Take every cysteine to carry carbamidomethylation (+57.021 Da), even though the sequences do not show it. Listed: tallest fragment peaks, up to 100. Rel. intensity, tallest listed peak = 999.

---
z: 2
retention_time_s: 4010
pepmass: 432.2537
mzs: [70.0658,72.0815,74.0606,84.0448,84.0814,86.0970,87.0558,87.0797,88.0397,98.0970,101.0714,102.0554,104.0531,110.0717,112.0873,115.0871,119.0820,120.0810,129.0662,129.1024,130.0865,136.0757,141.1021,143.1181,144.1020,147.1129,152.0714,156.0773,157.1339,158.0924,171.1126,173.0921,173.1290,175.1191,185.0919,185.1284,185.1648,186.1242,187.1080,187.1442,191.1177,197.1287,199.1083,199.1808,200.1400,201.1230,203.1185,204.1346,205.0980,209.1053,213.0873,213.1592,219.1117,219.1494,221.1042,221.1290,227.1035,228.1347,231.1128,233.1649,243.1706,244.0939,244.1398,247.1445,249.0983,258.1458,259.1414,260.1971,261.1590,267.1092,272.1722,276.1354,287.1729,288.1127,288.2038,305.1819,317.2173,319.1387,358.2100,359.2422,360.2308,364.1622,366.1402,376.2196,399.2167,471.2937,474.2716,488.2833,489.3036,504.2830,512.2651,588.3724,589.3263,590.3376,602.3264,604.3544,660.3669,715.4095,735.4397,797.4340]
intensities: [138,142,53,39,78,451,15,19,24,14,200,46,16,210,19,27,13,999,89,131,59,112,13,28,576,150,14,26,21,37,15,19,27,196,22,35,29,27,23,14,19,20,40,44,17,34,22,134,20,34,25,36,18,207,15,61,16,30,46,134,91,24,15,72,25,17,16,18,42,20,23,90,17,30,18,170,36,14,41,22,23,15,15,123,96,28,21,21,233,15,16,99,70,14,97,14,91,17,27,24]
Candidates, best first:
1. GAFVLATGK: 99%
Calculated mass: 862.4913 Da
Error: +1.8 ppm
Explained intensity: 57%
Source protein: PDZ and LIM domain protein Zasp (alp-1, G5EFL5)
Residues: 1260-1268
Order taken from the database: G1-A2
Peaks accounted for: 147.11: y1, 204.13: y2, 305.18: y3, 376.22: y4, 489.30: y5, 588.37: y6, 735.44: y7, 129.07: b2, 276.14: b3, 488.28: b5, 660.37: b7, 129.10: y1-H2O, 130.09: y1-NH3, 186.12: y2-H2O, 187.11: y2-NH3, 287.17: y3-H2O, 358.21: y4-H2O, 471.29: y5-H2O, 101.07: a2, 157.13: int(LA-CO), 173.09: int(AT), 185.13: int(LA), 185.16: int(VL-CO), 191.12: int(AF-CO), 213.16: int(VL), 219.11: int(AF), 219.15: int(FV-CO), 247.14: int(FV), 360.23: int(FVL), 72.08: imm. V, 74.06: imm. T, 84.08: imm. K-NH3, 86.10: imm. L/I, 120.08: imm. F

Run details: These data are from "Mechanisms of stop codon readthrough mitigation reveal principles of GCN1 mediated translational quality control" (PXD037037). The study's record names Caenorhabditis elegans and Homo sapiens. Digestion enzyme: trypsin. Fragmentation by HCD; spectra measured on Q Exactive HF.